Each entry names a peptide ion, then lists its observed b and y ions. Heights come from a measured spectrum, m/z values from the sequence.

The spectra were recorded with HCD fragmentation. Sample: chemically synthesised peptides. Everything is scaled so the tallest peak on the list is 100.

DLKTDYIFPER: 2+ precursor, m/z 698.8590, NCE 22
1222.599  3% [b10+]; 1168.600  5% [y9+]; 1040.505  62% [y8+]; 996.504  12% [b8+]; 939.457  23% [y7+]; 849.435  15% [b7+]; 824.430  21% [y6+]; 736.351  8% [b6+];
661.367  16% [y5+]; 641.346  100% [y10++]; 584.803  84% [y9++]; 573.288  18% [b5+]; 548.283  33% [y4+]; 458.261  16% [b4+]; 401.214  30% [y3+]; 357.213  14% [b3+];
229.118  4% [b2+]; 175.119  6% [y1+]

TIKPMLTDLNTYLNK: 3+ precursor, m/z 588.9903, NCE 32
1081.552  12% [y9+]; 1013.570  5% [b9+]; 980.505  31% [y8+]; 900.486  88% [b8+]; 865.478  32% [y7+]; 785.459  5% [b7+]; 775.916  22% [y13++]; 752.394  100% [y6+];
684.411  40% [b6+]; 638.351  57% [y5+]; 571.327  48% [b5+]; 537.303  41% [y4+]; 450.747  16% [b8++]; 433.243  5% [y7++]; 393.233  4% [b7++]; 374.240  49% [y3+];
343.234  7% [b3+]; 261.156  81% [y2+]; 215.139  51% [b2+]; 147.113  29% [y1+]

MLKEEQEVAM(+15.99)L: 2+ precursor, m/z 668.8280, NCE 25
1205.554  22% [b10+]; 1092.524  28% [y9+]; 1058.519  92% [b9+]; 987.482  92% [b8+]; 888.413  43% [b7+]; 759.371  17% [b6+]; 706.344  7% [y6+]; 631.312  18% [b5+];
603.281  45% [b10++]; 578.285  8% [y5+]; 529.763  49% [b9++]; 502.269  9% [b4+]; 494.244  23% [b8++]; 449.243  15% [y4+]; 444.710  9% [b7++]; 373.227  8% [b3+];
350.174  93% [y3+]; 279.137  100% [y2+]; 245.132  12% [b2+]; 132.102  9% [y1+]

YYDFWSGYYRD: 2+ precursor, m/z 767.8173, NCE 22
1208.501  86% [y9+]; 1093.474  49% [y8+]; 1082.425  7% [b8+]; 946.405  92% [y7+]; 862.341  16% [b6+]; 775.309  34% [b5+]; 760.326  100% [y6+]; 701.299  15% [b10++];
673.294  54% [y5+]; 616.273  10% [y4+]; 589.229  24% [b4+]; 453.209  11% [y3+]; 442.161  56% [b3+]; 327.134  39% [b2+]; 290.146  10% [y2+]